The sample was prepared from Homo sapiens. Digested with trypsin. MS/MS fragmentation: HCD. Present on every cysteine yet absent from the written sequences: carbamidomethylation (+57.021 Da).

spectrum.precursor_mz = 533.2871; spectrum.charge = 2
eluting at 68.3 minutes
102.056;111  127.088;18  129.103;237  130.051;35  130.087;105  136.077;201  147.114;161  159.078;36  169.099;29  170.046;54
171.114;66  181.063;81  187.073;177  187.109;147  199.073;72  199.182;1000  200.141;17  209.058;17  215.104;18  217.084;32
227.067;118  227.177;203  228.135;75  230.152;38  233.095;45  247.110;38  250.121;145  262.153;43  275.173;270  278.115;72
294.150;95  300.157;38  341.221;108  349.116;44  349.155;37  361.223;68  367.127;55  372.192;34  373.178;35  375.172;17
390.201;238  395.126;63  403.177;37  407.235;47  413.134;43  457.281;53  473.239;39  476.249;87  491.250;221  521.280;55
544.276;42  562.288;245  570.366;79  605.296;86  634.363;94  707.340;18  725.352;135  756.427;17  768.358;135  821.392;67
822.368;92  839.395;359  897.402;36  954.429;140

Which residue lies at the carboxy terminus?
It is lysine (K).

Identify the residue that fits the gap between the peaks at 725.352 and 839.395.
Gap of 114.043 observed, consistent with residue mass 114.043 for asparagine (N).

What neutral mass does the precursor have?
The m/z less the proton mass (1.00728), all multiplied by 2, is 1064.560 Da.

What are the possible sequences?
LINYATN[Deamidated]GAK
Confidence in the match: very strong

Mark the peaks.
y1-H2O+ at 129.103 | y1-NH3+ at 130.087 | imm Y at 136.077 | y1+ at 147.114 | int. TN[Deamidated]-H2O at 199.073 | a2+ at 199.182 | y2-H2O+ at 200.141 | int. TN[Deamidated] at 217.084 | b2+ at 227.177 | int. IN at 228.135 | int. NY-CO at 250.121 | y3+ at 275.173 | int. NY at 278.115 | b3+ at 341.221 | int. NYA at 349.155 | y4-H2O+ at 372.192 | y4-NH3+ at 373.178 | y4+ at 390.201 | y5-H2O+ at 473.239 | y5+ at 491.250 | y6-H2O+ at 544.276 | y6+ at 562.288 | y7-H2O+ at 707.340 | y7+ at 725.352 | y8-H2O+ at 821.392 | y8-NH3+ at 822.368 | y8+ at 839.395